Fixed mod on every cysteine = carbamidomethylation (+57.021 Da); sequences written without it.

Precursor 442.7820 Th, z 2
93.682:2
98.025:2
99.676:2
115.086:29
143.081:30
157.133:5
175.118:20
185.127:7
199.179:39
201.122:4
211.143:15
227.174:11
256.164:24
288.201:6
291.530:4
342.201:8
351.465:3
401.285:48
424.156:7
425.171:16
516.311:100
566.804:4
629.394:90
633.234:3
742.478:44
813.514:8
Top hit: AALIDLIR (near certain)
Mods: none; Formula: C40H73N11O11; Calculated mass: 883.5491 Da; Precursor mass error: +0.4 ppm; Bonds covered: 7 of 7; Observed mass: 883.549 Da; Order not shown by the fragments: none
Fragment ions: 175.118: y1 +R, 288.201: y2 +I, 401.285: y3 +L, 516.311: y4 +D, 629.394: y5 +I, 742.478: y6 +L, 813.514: y7 +A, 143.081: b2 +AA, 256.164: b3 +L, 115.086: a2, 157.133: int AL-CO, 185.127: int AL, 199.179: int LI-CO, 227.174: int LI, 342.201: int LID

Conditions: Sample origin: Mycolicibacterium smegmatis. Experimental condition: material: cells; genotype: ApeB-FLAG; treatment: anhydrotetracycline induction; dose: 10 ng/mL anhydrotetracycline; time: stationary phase (24 h); medium: Middlebrook 7H9 with 0.2% glycerol and 0.05% Tween 80; extract: anti-FLAG immunoprecipitation eluate. Digested with trypsin. Setup: Orbitrap Fusion Lumos, HCD.